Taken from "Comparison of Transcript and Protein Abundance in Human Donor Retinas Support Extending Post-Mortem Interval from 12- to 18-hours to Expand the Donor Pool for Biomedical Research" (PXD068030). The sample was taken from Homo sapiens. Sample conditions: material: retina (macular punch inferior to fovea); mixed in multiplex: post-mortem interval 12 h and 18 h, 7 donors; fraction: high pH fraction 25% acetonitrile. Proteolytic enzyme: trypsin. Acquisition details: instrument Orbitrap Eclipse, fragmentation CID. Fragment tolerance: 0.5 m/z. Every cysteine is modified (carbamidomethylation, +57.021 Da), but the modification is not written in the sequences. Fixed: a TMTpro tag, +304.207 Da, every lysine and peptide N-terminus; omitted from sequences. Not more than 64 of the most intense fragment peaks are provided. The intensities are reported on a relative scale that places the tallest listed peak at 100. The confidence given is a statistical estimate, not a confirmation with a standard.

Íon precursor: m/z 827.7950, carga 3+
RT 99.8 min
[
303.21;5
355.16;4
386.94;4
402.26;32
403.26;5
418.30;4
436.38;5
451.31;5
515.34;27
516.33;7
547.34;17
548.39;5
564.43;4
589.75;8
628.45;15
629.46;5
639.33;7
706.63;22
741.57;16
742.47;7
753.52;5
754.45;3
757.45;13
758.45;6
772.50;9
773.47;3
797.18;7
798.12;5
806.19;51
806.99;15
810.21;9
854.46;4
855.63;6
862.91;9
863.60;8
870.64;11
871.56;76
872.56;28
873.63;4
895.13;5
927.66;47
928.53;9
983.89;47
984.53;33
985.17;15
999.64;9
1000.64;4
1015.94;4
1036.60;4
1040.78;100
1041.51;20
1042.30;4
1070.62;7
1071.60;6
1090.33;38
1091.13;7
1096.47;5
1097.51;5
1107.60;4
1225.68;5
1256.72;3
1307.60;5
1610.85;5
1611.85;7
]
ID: LEPQVPEQWAELELIVQR
Probability: 99%
Could also be: none found
Theoretical neutral mass: 2480.3600 Da | Mass error: +1.3 ppm | Source protein: Laminin subunit beta-2 (LAMB2, P55268) | Organism: Homo sapiens | Precursor neutral mass: 2480.363 Da
Peak identities:
1040.78 → b15++
871.56 → b5+
806.19 → y13++
927.66 → b13++
983.89 → b14++
1090.33 → b16++
402.26 → y3+
872.56 → b5+ isotope
515.34 → y4+
706.63 → b9++
547.34 → b2+
628.45 → y5+
757.45 → y6+
870.64 → y7+
862.91 → b12++
772.50 → b4+
999.64 → y8+
1611.85 → b11+
1070.62 → y9+
516.33 → y4+ isotope
855.63 → y14++
1071.60 → y9+ isotope
758.45 → y6+ isotope
303.21 → y2+
1610.85 → y13+
403.26 → y3+ isotope
1225.68 → b8+
548.39 → b2+ isotope
629.46 → y5+ isotope
1000.64 → y8+ isotope
418.30 → b1+
1256.72 → y10+
773.47 → b4+ isotope